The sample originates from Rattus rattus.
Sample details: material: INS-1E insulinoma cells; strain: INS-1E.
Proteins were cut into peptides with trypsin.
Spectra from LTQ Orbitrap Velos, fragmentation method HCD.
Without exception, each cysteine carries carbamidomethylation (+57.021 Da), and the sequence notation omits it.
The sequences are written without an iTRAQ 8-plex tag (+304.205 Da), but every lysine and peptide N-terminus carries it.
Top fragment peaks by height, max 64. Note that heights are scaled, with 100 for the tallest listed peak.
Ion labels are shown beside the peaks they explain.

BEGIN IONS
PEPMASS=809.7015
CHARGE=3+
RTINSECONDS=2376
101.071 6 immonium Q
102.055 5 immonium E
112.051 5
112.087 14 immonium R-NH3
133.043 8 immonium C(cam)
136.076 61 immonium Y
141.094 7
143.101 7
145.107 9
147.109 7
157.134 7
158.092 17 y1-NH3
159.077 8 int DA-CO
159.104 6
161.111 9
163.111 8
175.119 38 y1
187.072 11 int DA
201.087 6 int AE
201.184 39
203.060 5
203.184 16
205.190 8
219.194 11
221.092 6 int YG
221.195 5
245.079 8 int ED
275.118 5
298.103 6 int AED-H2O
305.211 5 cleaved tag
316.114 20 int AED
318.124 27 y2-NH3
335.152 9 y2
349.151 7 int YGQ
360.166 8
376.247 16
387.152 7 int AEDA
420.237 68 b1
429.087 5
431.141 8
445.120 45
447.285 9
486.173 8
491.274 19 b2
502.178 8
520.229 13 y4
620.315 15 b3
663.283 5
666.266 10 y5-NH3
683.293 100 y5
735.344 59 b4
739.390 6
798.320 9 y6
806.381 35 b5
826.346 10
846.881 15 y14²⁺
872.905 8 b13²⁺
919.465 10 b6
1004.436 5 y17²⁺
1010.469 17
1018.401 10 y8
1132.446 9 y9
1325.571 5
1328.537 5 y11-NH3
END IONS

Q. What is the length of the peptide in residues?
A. Number of residues: 18.

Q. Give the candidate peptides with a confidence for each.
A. DAEDAIYGRNGYDYGQCR 99%

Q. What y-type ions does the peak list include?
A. y1, y2, y4, y5, y6, y8, y9, y14 and y17.

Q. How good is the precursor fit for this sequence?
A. The theoretical m/z is 809.7027, which gives an error of -1.5 ppm.

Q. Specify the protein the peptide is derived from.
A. Serine/arginine-rich splicing factor 9 (Srsf9, Q5PPI1, Rattus norvegicus), residues 64 to 81 (shared; other genes: 1).